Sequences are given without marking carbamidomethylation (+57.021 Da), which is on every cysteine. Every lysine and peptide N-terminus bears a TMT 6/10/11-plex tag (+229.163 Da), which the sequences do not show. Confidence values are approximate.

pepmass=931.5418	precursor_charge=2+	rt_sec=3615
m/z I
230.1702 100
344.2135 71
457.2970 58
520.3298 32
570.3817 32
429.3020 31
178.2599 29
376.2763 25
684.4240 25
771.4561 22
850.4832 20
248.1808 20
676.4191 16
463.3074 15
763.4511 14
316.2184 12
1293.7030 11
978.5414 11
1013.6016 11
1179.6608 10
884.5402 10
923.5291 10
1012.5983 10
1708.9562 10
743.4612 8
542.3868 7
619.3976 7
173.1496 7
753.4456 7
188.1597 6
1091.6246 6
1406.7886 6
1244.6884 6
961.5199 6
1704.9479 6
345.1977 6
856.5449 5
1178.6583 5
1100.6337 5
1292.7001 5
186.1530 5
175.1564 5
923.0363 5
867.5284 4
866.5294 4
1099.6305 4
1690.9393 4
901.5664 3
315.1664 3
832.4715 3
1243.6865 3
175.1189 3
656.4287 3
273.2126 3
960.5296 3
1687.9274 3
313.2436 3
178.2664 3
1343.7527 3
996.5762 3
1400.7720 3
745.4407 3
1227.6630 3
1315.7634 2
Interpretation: NLLNSLQSSGVGSK
Est. probability: 99%
Alternatives: none
Modifications: only the fixed ones; Chemical formula: C74[13C]8H142N20[15N]2O26; Calculated mass: 1861.0675 Da; Precursor error: +0.8 ppm; Matched intensity: 78%; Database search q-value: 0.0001; Order not fixed by the main ion series: none
Fragment annotation: whole tag 230.1702, internal LNS 315.1664, a1 316.2184, b1 344.2135, y1 376.2763, a2 429.3020, b2 457.2970, y2 463.3074, y3 520.3298, a3 542.3868, b3 570.3817, y4 619.3976, a4 656.4287, y5 676.4191, b4 684.4240, a5 743.4612, y6-H2O 745.4407, b5-H2O 753.4456, y6 763.4511, b5 771.4561, y7-H2O 832.4715, y7 850.4832, a6 856.5449, b6-H2O 866.5294, b6-H2O iso1 867.5284, b6 884.5402, parent-NH3(2+) 923.0363, y8-H2O 960.5296, y8-NH3 961.5199, y8 978.5414, b7 1012.5983, b7 iso1 1013.6016, y9 1091.6246, b8 1099.6305, y10 1178.6583, b10 1243.6865, y11 1292.7001

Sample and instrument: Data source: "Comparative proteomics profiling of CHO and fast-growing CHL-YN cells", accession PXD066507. This one is from Cricetulus griseus. Sample conditions: tmt channels: CHO-K1-IgG cells, CHL-YN-IgG cells, lung tissue (triplicates); fraction: 24. The protease used was trypsin. Fragmentation by HCD; spectra measured on Orbitrap Fusion Lumos.